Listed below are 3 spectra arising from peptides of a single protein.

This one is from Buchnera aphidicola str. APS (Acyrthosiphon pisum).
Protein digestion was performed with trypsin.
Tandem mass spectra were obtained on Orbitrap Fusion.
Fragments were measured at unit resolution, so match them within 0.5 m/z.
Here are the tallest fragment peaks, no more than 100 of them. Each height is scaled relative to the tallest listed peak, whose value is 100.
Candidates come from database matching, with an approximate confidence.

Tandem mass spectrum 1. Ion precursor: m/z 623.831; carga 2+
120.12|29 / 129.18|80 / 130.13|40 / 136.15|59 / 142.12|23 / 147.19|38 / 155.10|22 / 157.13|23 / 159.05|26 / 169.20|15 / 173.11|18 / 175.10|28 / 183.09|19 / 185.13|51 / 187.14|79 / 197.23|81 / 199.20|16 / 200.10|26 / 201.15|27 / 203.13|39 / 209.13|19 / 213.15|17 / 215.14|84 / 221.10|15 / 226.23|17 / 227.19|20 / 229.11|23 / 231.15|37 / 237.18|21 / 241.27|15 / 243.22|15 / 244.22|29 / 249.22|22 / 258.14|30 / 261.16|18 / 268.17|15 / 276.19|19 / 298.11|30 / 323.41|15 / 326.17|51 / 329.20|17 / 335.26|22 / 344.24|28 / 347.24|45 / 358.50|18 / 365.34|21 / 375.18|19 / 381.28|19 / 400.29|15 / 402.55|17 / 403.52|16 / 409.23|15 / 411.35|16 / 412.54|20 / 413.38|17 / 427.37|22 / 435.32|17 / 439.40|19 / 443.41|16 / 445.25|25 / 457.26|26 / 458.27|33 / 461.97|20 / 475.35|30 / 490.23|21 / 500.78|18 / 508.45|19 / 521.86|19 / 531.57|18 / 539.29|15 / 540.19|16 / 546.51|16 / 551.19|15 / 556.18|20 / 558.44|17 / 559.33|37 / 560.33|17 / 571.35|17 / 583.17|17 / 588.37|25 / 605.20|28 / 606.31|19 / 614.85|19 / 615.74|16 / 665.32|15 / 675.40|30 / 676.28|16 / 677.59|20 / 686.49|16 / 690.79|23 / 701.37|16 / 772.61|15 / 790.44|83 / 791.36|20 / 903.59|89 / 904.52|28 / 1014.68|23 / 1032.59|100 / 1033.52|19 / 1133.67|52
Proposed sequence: ITEIDSIQAEK - near certain, 99%
Identified fragments:
  1032.59 y9
  903.59 y8
  215.14 b2
  790.44 y7
  197.23 b2-H2O
  129.18 y1-H2O
  187.14 a2
  1133.67 y10
  326.17 b3-H2O
  347.24 y3
  147.19 y1
  458.27 y4-NH3
  675.40 y6
  475.35 y4
  344.24 b3
  904.52 y8 13C
  457.26 b4 or y4-H2O
  588.37 y5
  791.36 y7 13C
  439.40 b4-H2O
  276.19 y2
  1033.52 y9 13C
  614.85 precursor-H2O++
  329.20 y3-H2O or y6-H2O++
  571.35 y5-NH3
  676.28 y6 13C

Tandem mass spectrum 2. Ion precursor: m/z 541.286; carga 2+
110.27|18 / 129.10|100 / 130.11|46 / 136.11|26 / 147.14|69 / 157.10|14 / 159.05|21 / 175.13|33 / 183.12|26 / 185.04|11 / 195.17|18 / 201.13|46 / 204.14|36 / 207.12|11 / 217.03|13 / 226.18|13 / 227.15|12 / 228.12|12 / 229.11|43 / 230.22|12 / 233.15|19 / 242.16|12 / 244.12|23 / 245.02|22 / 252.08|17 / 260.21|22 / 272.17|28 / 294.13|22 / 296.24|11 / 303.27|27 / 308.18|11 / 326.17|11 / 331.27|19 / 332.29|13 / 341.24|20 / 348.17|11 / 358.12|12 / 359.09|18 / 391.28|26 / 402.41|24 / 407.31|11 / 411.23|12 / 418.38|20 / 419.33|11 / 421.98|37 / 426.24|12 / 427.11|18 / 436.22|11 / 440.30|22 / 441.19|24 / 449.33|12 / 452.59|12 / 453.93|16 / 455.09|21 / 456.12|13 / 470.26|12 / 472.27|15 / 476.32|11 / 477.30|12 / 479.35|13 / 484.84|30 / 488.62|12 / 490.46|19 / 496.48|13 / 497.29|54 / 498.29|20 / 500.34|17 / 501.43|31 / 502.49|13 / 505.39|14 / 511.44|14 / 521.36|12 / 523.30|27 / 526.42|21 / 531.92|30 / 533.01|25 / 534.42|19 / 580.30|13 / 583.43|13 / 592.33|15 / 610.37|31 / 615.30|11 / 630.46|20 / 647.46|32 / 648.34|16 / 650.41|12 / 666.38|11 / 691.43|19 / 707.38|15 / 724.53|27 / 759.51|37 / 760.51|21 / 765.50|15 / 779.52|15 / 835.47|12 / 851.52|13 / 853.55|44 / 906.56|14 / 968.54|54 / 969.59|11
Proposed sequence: LDENLGHVGK - near certain, 99%
Identified fragments:
  129.10 y1-H2O
  147.14 y1
  968.54 y9
  497.29 y5
  201.13 a2
  853.55 y8
  229.11 b2
  204.14 y2
  610.37 y6
  484.84 y9++
  303.27 y3
  724.53 y7
  440.30 y4
  498.29 y5 13C
  707.38 y7-NH3
  472.27 b4
  835.47 y8-H2O
  358.12 b3
  969.59 y9 13C

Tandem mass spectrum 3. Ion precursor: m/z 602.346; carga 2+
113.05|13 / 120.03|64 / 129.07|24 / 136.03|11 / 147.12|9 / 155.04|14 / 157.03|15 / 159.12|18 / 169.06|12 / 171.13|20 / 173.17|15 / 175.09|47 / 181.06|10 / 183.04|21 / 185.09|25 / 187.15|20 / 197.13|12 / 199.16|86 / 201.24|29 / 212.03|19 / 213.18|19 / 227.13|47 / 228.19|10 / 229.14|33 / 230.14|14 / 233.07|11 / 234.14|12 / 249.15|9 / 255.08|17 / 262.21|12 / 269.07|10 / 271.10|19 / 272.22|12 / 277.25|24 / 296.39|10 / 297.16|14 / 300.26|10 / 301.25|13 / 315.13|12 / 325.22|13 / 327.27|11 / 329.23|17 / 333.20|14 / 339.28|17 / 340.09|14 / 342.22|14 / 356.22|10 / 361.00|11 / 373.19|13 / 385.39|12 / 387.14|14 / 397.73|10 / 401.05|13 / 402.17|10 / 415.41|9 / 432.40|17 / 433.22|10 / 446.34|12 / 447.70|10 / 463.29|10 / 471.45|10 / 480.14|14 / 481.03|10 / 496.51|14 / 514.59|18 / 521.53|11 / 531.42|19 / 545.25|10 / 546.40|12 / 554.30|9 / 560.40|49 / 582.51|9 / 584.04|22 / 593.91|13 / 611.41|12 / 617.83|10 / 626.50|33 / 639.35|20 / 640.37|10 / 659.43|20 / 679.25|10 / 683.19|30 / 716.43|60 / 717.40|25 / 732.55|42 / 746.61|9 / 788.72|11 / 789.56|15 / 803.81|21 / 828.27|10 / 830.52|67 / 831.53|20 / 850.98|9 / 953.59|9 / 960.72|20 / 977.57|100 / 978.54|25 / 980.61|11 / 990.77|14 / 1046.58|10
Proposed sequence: LLFNGVNIGTR - near certain, 99%
Identified fragments:
  977.57 y9
  199.16 a2
  830.52 y8
  120.03 F immonium
  716.43 y7
  560.40 y5
  227.13 b2
  175.09 y1
  717.40 y7 13C
  978.54 y9 13C
  831.53 y8 13C
  659.43 y6
  333.20 y3
  446.34 y4
  356.22 b3-H2O
  545.25 b5

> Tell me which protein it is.
Acetylglutamate kinase (argB, P57157).

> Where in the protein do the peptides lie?
LDENLGHVGK (114-123), ITEIDSIQAEK (192-202), LLFNGVNIGTR (244-254).

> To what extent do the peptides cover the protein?
The coverage comes to 32 of 257 residues, or 12%.